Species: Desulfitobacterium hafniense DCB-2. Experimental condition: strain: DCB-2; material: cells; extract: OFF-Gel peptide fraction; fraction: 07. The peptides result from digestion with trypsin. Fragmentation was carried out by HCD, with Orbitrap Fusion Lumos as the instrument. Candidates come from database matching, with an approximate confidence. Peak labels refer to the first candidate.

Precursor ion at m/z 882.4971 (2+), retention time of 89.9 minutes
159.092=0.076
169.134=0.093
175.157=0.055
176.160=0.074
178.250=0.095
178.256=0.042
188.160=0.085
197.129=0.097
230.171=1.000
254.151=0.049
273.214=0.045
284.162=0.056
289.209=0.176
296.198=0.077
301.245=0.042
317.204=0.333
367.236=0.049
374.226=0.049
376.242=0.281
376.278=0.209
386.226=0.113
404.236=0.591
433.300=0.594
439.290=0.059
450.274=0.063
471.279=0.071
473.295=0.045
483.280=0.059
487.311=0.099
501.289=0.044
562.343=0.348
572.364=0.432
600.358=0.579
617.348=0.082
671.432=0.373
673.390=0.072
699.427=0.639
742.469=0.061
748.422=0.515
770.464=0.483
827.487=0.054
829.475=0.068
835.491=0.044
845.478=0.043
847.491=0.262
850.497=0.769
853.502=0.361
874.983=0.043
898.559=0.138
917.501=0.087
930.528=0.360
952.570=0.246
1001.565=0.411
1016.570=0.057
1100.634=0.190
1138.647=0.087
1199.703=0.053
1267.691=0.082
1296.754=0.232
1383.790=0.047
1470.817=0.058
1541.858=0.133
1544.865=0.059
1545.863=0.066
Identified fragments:
  159.09 Imm-W
  169.13 int PV-CO
  197.13 int PV
  230.17 cleaved tag
  284.16 int SPV
  289.21 a1
  296.20 int PVV
  317.20 b1
  367.24 int PVVA
  376.24 a2
  376.28 y1
  386.23 b2-H2O
  404.24 b2
  433.30 y2
  473.30 a3
  483.28 b3-H2O
  501.29 b3
  562.34 y3
  572.36 a4
  600.36 b4
  671.43 a5
  699.43 b5
  742.47 a6
  748.42 y4
  770.46 b6
  829.48 y5-H2O
  847.49 y5
  850.50 precursor-CH4SO^2
  853.50 b7-CH4SO
  917.50 b7
  930.53 y6-CH4SO
  952.57 b8-CH4SO
  1001.57 y7-CH4SO
  1016.57 b8
  1100.63 y8-CH4SO
  1138.65 b9-CH4SO
  1199.70 y9-CH4SO
  1267.69 b10-CH4SO
  1296.75 y10-CH4SO
  1383.79 y11-CH4SO
Match: [+229.1629]-SSPVVAM[+15.9949]VWEGK[+229.1629]
Est. probability: 0.99
Calculated monoisotopic mass: 1762.9693 Da
Cleavages seen: 11 of 11
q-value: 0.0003
Source protein: Nucleoside diphosphate kinase (ndk, B8FZD1)
Protein positions: 67-78
Protein's organism: Desulfitobacterium hafniense
Precursor neutral mass: 1762.980 Da
Termini: one end was not made by the enzyme
Order taken from the database: none